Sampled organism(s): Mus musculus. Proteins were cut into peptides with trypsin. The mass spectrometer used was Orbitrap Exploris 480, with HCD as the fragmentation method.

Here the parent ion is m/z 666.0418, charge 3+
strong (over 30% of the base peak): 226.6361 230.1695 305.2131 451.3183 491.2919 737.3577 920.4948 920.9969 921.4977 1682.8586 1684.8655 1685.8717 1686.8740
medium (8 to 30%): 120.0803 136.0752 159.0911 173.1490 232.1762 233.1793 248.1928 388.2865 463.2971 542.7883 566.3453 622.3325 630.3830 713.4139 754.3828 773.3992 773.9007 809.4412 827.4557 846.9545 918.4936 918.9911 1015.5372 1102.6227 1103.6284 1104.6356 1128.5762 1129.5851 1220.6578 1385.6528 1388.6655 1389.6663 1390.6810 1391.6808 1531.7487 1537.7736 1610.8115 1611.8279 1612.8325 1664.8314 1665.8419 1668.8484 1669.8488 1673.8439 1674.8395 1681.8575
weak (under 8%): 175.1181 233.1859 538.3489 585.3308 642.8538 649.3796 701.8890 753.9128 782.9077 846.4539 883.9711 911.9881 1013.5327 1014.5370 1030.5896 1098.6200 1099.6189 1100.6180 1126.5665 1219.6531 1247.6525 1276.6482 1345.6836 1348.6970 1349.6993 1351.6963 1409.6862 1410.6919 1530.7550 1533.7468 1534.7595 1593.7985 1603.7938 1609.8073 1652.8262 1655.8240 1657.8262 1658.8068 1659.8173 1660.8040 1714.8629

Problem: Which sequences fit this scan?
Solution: (+304.21)-WMDK(+304.21)NFDK(+304.21) 99%

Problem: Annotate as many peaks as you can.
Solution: immonium F at 120.0803, immonium W at 159.0911, tag ion at 305.2131, y1 at 451.3183, a1 at 463.2971, b1 at 491.2919, y2 at 566.3453, b4^2 at 585.3308, b2 at 622.3325, y5^2 at 630.3830, y3 at 713.4139, b3 at 737.3577, b7^2 at 773.3992, b7^2 M+1 at 773.9007, y4-H2O at 809.4412, y4 at 827.4557